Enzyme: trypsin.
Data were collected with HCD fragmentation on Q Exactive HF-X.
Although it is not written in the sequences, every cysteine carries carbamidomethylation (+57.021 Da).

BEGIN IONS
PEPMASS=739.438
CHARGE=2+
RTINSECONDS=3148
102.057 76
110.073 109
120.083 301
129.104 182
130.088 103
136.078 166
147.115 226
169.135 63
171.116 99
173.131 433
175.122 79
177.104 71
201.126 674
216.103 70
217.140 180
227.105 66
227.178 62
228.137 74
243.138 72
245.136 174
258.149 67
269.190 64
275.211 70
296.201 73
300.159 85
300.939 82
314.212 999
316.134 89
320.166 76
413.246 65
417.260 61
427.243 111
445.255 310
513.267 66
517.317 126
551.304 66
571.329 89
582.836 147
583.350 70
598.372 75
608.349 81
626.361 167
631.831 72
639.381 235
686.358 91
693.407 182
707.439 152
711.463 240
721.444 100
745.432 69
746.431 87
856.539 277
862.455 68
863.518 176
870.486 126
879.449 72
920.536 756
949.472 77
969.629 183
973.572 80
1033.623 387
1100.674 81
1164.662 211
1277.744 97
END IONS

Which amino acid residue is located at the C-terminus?
Lysine (K).

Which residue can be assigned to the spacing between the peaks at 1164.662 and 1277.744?
The observed gap, 113.082, agrees with the residue mass of leucine or isoleucine (L/I), 113.084.

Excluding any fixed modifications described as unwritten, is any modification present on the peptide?
Yes. Modification(s): oxidation on M11.

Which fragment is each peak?
147.115 = y1 +K, 275.211 = y2 +K, 693.407 = y6, 863.518 = y8 +GI, 920.536 = y9 +G, 1033.623 = y10 +L, 517.317 = y10^2, 1164.662 = y11 +M, 582.836 = y11^2, 1277.744 = y12 +L, 639.381 = y12^2, 201.126 = b2 +SI, 314.212 = b3 +L, 445.255 = b4 +M, 129.104 = y1-H2O, 130.088 = y1-NH3, 856.539 = y9-CH4SO, 969.629 = y10-CH4SO, 296.201 = b3-H2O, 427.243 = b4-H2O, 173.131 = a2, 417.260 = a4, 707.439 = parent-CH4SO^2, 171.116 = int. LG, 217.140 = int. LM-CO, 227.178 = int. IL, 228.137 = int. LGG, 245.136 = int. LM

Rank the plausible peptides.
SILMLGGIGTM(ox)LKK [confident, 99%]

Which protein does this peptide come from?
Putative NAD-disulfide oxidoreductase (BTBSAS_220014, A0A2X0S4Y5, Brochothrix thermosphacta), residues 380 to 393; the same sequence is also encoded elsewhere (other genes: 1).